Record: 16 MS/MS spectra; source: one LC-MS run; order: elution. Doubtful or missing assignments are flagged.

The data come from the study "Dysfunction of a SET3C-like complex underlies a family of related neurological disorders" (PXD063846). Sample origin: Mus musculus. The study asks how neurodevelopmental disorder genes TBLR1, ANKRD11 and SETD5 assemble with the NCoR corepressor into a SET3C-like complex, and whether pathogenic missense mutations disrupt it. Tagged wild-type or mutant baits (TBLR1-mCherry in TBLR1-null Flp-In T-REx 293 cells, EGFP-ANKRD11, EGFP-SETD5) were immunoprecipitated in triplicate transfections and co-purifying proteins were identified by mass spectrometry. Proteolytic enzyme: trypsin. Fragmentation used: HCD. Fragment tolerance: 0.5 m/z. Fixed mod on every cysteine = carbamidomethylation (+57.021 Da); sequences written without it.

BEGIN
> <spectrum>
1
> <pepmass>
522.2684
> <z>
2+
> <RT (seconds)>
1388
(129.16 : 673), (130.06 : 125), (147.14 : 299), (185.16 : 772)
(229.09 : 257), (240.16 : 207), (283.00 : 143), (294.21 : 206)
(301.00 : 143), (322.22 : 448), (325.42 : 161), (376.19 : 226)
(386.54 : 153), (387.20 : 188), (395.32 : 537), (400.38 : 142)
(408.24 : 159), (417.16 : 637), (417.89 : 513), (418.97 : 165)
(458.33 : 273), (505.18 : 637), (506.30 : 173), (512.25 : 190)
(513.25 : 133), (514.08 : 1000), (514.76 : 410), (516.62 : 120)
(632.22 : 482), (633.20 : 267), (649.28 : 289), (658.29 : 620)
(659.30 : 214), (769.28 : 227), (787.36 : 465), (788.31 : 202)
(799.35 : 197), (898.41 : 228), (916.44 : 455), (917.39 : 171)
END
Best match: unidentified

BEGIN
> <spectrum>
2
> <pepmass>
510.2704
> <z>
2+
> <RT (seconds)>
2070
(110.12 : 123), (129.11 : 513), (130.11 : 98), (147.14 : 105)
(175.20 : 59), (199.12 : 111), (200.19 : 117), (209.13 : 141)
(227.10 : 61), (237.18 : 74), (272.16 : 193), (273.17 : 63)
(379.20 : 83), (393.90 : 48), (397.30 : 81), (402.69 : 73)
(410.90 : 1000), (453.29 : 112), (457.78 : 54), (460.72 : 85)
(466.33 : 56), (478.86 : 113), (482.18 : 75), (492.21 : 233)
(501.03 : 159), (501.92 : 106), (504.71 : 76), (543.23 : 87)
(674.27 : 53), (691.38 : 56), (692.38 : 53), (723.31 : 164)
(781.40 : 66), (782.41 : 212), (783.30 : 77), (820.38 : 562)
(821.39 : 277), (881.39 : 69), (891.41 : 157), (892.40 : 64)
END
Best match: KAPPNYAMK
Reliability: fairly confident, 85%
Molecular formula: C46H74N12O12S
Calculated mass: 1018.5270 Da
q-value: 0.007
From protein: RNA polymerase-associated protein RTF1 homolog (Rtf1, A2AQ19)
Assignments: 129.11 y1-H2O | 147.14 y1 | 200.19 b2 | 410.90 y7++ | 723.31 y6 | 820.38 y7 | 821.39 y7 isotope | 891.41 y8 | 892.40 y8 isotope

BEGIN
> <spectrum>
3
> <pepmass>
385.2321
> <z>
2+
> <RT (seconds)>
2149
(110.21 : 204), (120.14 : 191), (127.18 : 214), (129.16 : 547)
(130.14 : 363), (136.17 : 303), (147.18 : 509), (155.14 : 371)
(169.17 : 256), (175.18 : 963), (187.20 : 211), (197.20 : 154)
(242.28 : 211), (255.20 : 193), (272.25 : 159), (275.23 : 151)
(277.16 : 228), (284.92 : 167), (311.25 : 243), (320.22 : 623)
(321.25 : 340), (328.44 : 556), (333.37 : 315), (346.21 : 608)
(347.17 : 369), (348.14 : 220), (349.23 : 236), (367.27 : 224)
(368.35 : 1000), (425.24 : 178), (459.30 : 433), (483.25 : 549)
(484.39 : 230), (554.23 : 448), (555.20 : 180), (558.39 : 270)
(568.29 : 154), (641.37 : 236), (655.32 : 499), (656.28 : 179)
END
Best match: NPVIAQK
Reliability: fairly confident, 95%
Molecular formula: C34H60N10O10
Calculated mass: 768.4494 Da
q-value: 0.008
From protein: Stress-induced-phosphoprotein 1 (Stip1, Q60864)
Assignments: 129.16 y1-H2O | 147.18 y1 | 275.23 y2 | 311.25 b3 | 328.44 y6++ | 346.21 y3 | 459.30 y4 | 558.39 y5 | 655.32 y6 | 656.28 y6 isotope

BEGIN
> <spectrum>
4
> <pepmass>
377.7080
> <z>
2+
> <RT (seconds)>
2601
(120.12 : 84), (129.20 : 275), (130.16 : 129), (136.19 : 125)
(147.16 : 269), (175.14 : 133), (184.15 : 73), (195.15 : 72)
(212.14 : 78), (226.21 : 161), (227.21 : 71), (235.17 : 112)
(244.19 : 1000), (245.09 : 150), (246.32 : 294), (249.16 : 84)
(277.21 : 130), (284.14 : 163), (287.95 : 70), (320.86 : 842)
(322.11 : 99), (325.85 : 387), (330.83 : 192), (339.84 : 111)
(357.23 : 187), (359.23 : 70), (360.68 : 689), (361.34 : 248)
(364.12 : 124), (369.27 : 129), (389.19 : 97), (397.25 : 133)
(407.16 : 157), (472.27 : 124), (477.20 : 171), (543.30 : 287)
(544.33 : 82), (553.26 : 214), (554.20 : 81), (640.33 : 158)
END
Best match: NPADLPK
Reliability: confident, 98%
Molecular formula: C33H55N9O11
Calculated mass: 753.4021 Da
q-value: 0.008
From protein: Elongation factor 2 (Eef2, P58252)
Assignments: 147.16 y1 | 184.15 a2 | 195.15 b2-NH3 | 212.14 b2 | 226.21 y2-H2O | 244.19 y2 | 320.86 y6++ | 357.23 y3 | 472.27 y4 | 543.30 y5 | 544.33 y5 isotope | 640.33 y6

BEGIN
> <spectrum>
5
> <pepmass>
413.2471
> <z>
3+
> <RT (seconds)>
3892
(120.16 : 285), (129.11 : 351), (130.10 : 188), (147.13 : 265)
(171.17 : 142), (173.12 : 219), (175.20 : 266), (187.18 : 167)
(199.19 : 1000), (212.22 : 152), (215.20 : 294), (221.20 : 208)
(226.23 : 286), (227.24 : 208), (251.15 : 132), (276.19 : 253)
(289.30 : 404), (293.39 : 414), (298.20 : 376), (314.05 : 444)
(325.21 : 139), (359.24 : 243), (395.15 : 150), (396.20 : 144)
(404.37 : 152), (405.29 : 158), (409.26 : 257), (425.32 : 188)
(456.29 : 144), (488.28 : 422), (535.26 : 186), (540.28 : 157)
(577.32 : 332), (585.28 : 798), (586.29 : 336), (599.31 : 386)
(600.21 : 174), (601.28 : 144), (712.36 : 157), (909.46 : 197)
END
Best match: not identified

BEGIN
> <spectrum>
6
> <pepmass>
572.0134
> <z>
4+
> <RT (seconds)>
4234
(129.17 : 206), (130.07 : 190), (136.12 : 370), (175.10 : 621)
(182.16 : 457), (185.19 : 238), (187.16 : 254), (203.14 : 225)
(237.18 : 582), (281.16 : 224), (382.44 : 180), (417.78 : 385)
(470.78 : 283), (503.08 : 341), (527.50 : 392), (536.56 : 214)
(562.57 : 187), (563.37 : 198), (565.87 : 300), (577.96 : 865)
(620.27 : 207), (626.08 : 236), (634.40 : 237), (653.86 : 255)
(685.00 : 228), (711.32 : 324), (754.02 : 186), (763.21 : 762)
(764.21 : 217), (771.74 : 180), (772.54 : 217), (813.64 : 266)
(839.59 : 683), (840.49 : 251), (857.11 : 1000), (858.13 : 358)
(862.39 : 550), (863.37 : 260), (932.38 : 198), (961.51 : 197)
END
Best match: not identified

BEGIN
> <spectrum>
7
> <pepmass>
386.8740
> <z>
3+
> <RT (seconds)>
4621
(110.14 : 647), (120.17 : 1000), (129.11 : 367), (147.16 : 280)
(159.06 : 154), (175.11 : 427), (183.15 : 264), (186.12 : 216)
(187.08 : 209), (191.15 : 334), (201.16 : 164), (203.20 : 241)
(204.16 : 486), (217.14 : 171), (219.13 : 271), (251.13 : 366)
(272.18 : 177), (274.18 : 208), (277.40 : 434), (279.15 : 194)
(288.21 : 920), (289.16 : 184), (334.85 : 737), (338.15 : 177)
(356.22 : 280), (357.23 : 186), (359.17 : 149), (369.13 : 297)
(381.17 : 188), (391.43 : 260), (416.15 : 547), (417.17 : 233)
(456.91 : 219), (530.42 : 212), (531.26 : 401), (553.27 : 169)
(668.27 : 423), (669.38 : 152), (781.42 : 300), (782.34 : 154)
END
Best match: VFMLHQDLR
Reliability: fairly confident, 95%
Molecular formula: C52H83N15O13S
Calculated mass: 1157.6015 Da
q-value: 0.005
From protein: Histone-lysine N-methyltransferase EHMT2 (Ehmt2, Q9Z148)
Assignments: 110.14 imm(H) | 120.17 imm(F) | 175.11 y1 | 219.13 a2 | 288.21 y2 | 334.85 y5++ | 381.17 p-H2O+++ | 391.43 y6++ | 456.91 y7++ | 530.42 y8++ | 531.26 y4 | 668.27 y5 | 669.38 y5 isotope | 781.42 y6 | 782.34 y6 isotope

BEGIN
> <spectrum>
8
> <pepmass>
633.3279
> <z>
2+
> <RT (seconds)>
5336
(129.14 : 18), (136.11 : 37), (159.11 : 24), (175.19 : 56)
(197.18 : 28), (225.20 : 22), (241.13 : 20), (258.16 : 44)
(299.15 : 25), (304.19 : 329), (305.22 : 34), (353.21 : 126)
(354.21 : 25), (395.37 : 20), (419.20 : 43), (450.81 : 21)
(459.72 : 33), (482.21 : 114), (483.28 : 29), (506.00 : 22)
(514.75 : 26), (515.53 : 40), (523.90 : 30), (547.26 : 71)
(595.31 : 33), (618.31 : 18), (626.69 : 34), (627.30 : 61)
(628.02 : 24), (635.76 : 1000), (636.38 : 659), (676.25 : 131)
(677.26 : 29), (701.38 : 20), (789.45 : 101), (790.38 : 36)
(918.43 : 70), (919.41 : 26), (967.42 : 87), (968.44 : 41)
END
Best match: no reliable match

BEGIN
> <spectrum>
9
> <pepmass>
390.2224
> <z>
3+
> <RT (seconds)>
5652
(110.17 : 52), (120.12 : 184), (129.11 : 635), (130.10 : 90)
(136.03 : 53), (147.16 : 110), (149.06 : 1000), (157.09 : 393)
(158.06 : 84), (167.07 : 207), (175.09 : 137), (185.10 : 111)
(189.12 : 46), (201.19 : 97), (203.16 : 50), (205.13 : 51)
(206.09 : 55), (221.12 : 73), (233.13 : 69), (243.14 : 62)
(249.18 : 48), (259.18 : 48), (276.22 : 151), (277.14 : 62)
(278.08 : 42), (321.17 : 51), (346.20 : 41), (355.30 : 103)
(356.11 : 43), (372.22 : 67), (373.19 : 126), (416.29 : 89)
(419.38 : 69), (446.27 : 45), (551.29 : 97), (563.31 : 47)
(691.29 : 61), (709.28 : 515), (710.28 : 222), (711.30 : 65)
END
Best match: unidentified

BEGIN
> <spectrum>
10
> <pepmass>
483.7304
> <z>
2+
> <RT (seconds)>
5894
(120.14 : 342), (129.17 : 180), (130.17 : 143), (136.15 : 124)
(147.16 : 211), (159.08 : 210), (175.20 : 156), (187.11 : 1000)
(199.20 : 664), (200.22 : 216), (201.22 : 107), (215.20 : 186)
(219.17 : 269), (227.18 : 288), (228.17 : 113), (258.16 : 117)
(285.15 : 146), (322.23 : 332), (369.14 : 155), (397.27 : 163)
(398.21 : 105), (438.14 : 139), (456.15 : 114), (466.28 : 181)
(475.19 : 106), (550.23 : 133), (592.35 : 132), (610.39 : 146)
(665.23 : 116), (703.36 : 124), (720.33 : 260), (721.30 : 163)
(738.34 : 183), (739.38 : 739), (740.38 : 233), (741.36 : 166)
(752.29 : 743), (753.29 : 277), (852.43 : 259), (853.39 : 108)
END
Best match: DVSDLDFR
Reliability: fairly confident, 85%
Molecular formula: C41H63N11O16
Calculated mass: 965.4454 Da
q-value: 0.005
From protein: RNA binding motif protein 6 (Rbm6, S4R1W5)
Assignments: 120.14 imm(F) | 175.20 y1 | 187.11 a2 | 215.20 b2 | 322.23 y2 | 550.23 y4 | 665.23 y5 | 752.29 y6 | 753.29 y6 isotope

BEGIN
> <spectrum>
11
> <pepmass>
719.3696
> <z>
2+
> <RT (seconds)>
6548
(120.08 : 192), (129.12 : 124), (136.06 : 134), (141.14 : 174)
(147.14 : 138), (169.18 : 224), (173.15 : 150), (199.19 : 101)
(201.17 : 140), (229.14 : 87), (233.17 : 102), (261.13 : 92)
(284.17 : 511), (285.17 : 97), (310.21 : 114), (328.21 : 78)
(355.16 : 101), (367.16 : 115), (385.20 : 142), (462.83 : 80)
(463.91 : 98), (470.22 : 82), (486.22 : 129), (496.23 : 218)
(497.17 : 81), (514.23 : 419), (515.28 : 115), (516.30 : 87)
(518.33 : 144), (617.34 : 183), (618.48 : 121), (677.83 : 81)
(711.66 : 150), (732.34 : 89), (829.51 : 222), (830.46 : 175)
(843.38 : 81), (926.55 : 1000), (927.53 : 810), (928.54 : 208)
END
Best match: unassigned

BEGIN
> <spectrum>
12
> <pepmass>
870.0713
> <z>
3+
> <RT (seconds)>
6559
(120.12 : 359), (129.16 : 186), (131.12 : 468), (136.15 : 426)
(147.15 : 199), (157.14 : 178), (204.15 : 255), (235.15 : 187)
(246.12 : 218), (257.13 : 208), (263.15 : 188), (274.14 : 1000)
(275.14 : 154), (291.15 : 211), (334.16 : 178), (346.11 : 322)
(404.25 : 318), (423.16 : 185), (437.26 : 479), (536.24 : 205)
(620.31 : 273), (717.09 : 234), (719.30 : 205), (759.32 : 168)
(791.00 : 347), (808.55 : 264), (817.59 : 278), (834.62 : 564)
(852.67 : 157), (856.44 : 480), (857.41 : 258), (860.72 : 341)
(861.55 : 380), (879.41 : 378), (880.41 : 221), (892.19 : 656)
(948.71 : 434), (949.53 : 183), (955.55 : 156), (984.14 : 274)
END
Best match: unknown

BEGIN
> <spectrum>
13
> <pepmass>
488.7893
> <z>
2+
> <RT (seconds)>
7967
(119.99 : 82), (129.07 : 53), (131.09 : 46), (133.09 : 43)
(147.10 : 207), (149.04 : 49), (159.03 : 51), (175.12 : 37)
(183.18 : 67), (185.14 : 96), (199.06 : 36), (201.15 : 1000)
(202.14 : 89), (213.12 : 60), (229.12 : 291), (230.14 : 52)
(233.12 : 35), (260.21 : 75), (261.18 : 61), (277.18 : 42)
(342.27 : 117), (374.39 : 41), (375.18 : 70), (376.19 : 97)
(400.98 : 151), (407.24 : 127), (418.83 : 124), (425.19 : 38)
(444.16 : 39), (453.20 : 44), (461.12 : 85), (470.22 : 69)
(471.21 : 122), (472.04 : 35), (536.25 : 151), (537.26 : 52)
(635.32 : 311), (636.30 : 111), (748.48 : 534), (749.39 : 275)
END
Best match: DIIVEFIK
Reliability: fairly confident, 95%
Molecular formula: C47H77N9O13
Calculated mass: 975.5641 Da
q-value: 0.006
From protein: Pre-mRNA-splicing factor 38A (Prpf38a, Q4FK66)
Assignments: 119.99 imm(F) | 129.07 y1-H2O | 147.10 y1 | 201.15 a2 | 229.12 b2 | 260.21 y2 | 342.27 b3 | 407.24 y3 | 536.25 y4 | 537.26 y4 isotope | 635.32 y5 | 636.30 y5 isotope | 748.48 y6 | 749.39 y6 isotope

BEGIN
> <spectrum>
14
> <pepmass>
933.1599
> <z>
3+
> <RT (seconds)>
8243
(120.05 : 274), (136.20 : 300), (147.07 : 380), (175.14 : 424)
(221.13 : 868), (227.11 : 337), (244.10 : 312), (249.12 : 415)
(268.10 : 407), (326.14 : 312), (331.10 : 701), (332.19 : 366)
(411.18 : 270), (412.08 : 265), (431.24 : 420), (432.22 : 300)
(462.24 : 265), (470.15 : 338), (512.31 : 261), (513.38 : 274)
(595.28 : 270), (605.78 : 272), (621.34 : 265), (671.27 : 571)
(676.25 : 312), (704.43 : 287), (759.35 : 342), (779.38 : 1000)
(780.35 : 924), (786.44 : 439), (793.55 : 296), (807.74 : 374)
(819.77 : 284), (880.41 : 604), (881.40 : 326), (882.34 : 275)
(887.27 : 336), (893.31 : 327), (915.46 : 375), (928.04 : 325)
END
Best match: no confident match

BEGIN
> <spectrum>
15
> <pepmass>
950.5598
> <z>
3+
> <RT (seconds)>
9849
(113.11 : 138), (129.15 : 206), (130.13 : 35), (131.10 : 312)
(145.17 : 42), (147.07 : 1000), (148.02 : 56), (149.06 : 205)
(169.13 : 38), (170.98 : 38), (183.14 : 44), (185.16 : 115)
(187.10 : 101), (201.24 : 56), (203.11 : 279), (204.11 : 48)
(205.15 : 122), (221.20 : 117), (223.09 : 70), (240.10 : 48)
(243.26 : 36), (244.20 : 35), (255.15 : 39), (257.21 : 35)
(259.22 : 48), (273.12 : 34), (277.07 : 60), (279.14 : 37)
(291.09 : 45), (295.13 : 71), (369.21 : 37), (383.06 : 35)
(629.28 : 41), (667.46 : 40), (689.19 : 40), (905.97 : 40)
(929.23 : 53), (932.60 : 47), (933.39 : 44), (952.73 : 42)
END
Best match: no reliable match

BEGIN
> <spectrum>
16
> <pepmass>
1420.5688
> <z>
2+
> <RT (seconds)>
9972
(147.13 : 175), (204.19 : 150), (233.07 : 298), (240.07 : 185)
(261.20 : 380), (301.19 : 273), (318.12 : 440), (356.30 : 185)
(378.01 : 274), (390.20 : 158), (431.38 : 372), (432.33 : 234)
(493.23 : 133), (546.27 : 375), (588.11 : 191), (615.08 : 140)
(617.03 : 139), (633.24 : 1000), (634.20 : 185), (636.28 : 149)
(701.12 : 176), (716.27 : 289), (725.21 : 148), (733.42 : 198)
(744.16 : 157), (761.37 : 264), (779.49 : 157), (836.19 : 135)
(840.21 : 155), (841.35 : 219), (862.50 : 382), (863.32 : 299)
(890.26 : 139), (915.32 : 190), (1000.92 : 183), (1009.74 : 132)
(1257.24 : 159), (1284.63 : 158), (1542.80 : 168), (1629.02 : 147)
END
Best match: none found